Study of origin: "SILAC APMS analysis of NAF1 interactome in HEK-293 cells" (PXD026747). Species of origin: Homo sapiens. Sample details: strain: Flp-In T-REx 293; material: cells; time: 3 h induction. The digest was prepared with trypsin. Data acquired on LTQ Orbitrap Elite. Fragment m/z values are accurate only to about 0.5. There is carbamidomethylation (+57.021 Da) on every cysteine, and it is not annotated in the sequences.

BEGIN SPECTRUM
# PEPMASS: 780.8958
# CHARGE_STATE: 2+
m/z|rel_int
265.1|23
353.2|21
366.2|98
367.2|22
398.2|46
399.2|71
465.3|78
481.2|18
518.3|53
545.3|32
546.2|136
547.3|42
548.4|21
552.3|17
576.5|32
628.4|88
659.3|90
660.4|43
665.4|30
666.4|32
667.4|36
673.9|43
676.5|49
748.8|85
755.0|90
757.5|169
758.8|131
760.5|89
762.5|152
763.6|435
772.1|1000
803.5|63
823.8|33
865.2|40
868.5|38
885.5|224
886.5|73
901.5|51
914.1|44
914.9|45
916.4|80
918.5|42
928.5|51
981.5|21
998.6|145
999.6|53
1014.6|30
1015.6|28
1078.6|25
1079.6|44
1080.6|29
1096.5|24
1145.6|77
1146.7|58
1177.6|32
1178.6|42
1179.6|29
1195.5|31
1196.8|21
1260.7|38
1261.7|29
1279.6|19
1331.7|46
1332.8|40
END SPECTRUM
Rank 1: QTADFLQEYVTNK(+4)
Certainty: 99%
PTMs: a SILAC label on K13; Monoisotopic mass: 1559.7769 Da; Mass error: +0.1 ppm; Matched intensity: 65%; Bond coverage: 10 of 12; Protein match: A-kinase anchor protein 8-like (AKAP8L, Q9ULX6); Species: Homo sapiens
Fragment matches:
* 265.1 = y2
* 366.2 = y3
* 465.3 = y4
* 628.4 = y5
* 757.5 = y6
* 885.5 = y7
* 998.6 = y8
* 1145.6 = y9
* 1260.7 = y10
* 1331.7 = y11
* 666.4 = y11 2+
* 676.5 = b6
* 1096.5 = b9
* 1195.5 = b10
* 868.5 = y7-NH3
* 981.5 = y8-NH3
* 398.2 = b4-H2O
* 399.2 = b4-NH3
* 545.3 = b5-H2O
* 546.2 = b5-NH3
* 659.3 = b6-NH3
* 916.4 = b8-NH3
* 1078.6 = b9-H2O
* 1079.6 = b9-NH3
* 1177.6 = b10-H2O
* 1178.6 = b10-NH3
* 1279.6 = b11-NH3
* 772.1 = prec-H2O 2+
* 367.2 = y3 isotope
* 547.3 = b5-NH3 isotope
* 660.4 = b6-NH3 isotope
* 886.5 = y7 isotope
* 999.6 = y8 isotope
* 1080.6 = b9-NH3 isotope
* 1146.7 = y9 isotope
* 1179.6 = b10-NH3 isotope
* 1261.7 = y10 isotope
* 1332.8 = y11 isotope